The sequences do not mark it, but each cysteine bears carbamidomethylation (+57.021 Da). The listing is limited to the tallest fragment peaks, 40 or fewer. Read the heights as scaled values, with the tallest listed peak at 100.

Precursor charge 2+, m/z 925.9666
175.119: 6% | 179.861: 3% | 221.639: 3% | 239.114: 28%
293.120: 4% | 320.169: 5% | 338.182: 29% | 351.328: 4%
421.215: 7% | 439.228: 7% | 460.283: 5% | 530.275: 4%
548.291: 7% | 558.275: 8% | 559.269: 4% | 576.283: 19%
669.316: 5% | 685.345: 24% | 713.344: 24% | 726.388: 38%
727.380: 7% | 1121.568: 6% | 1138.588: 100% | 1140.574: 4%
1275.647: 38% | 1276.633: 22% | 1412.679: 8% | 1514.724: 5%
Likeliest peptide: THVTHHPISDHEATLR (uncertain) / THVTHHPLSDHEATLR (uncertain)
The I/L forms fit the peaks equally well.
Measured neutral mass: 1849.919 Da
Identified fragments (first sequence): 1138.59 (y10), 1275.65 (y11), 726.39 (y6), 338.18 (b3), 239.11 (b2), 713.34 (b6), 576.28 (b5), 1412.68 (y12), 558.28 (b5-H2O), 548.29 (a5), 421.22 (b4-H2O), 439.23 (b4), 1121.57 (y10-NH3), 175.12 (y1), 460.28 (y4), 320.17 (b3-H2O)

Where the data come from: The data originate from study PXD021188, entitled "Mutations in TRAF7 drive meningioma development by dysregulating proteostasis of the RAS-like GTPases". Species of origin: Homo sapiens. Conditions of this sample: material: primary meningeal cells; extract: tryptic digest, total proteome. The proteins were cleaved with trypsin. Acquisition instrument: Q Exactive HF.